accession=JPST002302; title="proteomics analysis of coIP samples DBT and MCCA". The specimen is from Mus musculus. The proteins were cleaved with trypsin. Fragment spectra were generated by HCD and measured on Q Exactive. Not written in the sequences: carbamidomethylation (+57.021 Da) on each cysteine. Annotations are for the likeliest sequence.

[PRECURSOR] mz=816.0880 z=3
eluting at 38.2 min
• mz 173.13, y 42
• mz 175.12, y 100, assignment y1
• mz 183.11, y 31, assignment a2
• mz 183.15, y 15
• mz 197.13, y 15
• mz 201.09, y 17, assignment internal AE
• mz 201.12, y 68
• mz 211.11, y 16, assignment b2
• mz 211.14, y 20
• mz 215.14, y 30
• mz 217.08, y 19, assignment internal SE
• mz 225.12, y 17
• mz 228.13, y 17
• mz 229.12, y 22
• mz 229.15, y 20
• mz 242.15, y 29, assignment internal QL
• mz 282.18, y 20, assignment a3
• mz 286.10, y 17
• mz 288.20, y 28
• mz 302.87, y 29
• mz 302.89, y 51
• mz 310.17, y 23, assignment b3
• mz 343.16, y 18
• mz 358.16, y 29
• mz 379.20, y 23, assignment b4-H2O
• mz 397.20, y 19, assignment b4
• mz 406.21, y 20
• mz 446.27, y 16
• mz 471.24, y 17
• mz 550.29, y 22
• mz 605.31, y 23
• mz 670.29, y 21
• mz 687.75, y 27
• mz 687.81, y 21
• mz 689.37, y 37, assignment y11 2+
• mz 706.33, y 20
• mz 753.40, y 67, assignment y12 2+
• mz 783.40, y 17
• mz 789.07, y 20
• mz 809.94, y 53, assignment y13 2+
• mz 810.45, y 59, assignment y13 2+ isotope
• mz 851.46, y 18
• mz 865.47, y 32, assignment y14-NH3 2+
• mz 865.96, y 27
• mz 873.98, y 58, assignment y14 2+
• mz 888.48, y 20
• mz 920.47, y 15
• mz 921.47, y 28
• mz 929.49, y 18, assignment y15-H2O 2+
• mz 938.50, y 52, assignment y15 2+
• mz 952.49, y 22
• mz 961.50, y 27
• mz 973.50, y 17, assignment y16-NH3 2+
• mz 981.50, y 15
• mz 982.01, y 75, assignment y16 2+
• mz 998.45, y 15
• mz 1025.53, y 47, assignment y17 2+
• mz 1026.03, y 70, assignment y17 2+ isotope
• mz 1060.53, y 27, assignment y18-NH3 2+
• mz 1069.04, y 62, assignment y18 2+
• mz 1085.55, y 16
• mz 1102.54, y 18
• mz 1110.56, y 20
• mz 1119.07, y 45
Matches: {"Q[Ammonia-loss]VVSSSEQLQSYQAEIIELRR": 0.70}